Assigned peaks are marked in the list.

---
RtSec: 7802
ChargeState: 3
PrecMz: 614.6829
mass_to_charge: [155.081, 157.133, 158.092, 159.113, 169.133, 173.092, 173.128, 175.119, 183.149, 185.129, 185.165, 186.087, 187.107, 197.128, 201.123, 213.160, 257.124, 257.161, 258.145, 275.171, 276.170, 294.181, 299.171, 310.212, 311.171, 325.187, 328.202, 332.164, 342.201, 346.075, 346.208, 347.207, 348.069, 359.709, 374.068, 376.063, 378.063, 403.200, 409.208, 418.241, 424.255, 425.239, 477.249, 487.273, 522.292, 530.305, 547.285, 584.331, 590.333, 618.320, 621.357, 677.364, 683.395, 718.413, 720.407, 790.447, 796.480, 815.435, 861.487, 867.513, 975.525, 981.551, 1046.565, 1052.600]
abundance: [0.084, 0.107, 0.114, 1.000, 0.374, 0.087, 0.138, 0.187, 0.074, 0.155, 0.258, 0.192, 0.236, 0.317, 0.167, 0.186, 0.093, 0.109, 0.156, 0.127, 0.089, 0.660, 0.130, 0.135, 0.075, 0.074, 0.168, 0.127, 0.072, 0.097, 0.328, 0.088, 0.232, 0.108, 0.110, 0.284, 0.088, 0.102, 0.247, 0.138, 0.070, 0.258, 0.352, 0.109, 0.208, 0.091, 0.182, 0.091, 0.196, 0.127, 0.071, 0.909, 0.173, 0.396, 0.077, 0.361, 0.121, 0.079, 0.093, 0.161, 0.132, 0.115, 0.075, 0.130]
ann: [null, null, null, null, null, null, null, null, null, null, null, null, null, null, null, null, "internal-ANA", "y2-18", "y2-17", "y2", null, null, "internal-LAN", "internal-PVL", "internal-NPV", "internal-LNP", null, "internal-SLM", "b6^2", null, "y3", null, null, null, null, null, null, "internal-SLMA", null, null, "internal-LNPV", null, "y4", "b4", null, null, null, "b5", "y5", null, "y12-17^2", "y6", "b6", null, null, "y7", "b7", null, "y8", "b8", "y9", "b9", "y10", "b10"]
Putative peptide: MKLNPVLANALSLMAQK
Certainty: 99%
Cleavages seen: 12 of 16 | From protein: ATP synthase subunit delta (atpH, Q5LNN8) | Species: Ruegeria pomeroyi | Measured neutral mass: 1841.027 Da

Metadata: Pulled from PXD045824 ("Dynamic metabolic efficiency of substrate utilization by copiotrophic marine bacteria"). The study covers Alteromonas macleodii and Ruegeria pomeroyi DSS-3. The protein sample was treated with trypsin for digestion. The measurements were made on Orbitrap Fusion.